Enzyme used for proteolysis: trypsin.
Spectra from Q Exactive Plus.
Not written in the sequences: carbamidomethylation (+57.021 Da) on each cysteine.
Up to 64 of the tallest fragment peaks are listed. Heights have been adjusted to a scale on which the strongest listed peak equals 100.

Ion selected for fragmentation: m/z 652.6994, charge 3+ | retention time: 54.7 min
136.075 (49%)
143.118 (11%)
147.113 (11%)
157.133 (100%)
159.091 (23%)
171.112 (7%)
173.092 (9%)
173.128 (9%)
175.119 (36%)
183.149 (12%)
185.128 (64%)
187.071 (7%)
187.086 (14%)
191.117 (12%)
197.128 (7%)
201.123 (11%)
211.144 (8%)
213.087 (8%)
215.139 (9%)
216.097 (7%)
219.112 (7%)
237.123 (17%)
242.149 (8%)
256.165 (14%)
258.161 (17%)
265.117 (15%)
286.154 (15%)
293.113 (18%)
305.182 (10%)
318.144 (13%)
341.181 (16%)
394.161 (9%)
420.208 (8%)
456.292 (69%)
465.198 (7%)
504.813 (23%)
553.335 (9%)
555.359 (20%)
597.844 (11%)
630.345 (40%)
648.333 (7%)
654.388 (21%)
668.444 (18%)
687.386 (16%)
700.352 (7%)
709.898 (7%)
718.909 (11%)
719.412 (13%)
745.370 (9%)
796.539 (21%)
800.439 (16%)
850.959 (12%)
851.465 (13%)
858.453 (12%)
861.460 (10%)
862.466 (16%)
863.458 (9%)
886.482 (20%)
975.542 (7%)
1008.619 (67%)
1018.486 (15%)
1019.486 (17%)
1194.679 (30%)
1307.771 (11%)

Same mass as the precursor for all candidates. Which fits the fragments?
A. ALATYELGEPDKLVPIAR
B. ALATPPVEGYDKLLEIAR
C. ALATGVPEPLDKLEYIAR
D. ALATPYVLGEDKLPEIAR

A, sequence ALATYELGEPDKLVPIAR. Ion matches (b and y): 17 for A, 6 for B, 6 for C and 6 for D.

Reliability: confident, 99%
Fragment ions:
175.119,y1
456.292,y4
555.359,y5
668.444,y6
796.539,y7
1008.619,y9
504.813,y9²⁺
1194.679,y11
597.844,y11²⁺
1307.771,y12
654.388,y12²⁺
718.909,y13²⁺
800.439,y14²⁺
850.959,y15²⁺
886.482,y16²⁺
185.128,b2
256.165,b3
709.898,y13-H2O²⁺
157.133,a2
143.118,internal LG-CO
171.112,internal LG
173.092,internal AT
183.149,internal PI-CO
187.071,internal GE
197.128,internal VP
211.144,internal PI
213.087,internal PD
237.123,internal TY-CO
265.117,internal TY
293.113,internal YE
341.181,internal PDK
394.161,internal TYE
465.198,internal ATYE
553.335,internal PDKLV
136.075,imm(Y)
719.412,y13²⁺ isotope
851.465,y15²⁺ isotope
Probable second peptide in the scan: VWCLDPIDGTK (2+), giving y1 147.113, b2 286.154, y3 305.182, y4 420.208, y6 630.345, y7 745.370, y8 858.453, y9 1018.486